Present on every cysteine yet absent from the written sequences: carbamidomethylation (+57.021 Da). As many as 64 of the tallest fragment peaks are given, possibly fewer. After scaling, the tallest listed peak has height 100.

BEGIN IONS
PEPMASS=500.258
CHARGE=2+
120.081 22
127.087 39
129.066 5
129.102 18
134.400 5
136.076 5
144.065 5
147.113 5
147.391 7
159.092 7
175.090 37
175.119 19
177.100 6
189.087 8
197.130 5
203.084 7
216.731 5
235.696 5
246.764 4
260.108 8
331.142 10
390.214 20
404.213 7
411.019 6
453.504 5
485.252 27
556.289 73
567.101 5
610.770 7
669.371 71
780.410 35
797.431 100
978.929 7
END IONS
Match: AMQLAFYR (0.99)
Chemical formula: C46H70N12O11S | Calculated monoisotopic mass: 998.5008 Da | Intensity explained: 69% | Bond coverage: 5 of 7 | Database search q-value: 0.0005 | Observed mass: 998.501 Da
Ions assigned:
ion	m/z
imm. F	120.081
imm. Y	136.076
a_2	175.090
y_1	175.119
b_2	203.084
internal MQ	260.108
b_3	331.142
y_3	485.252
y_4	556.289
y_5	669.371
y_6-NH3	780.410
y_6	797.431

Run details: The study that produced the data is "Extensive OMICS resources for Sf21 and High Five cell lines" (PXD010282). The study's record names Spodoptera frugiperda and Trichoplusia ni. Recorded for this sample: strain: High Five; material: cells; extract: tryptic peptides, high pH reversed-phase prefractionated; method: MaxQuant Andromeda peak list, HCD FTMS. For digestion, trypsin was used. Peaks come from MaxQuant's processed lists, in which most multiply charged fragments are given as 1+.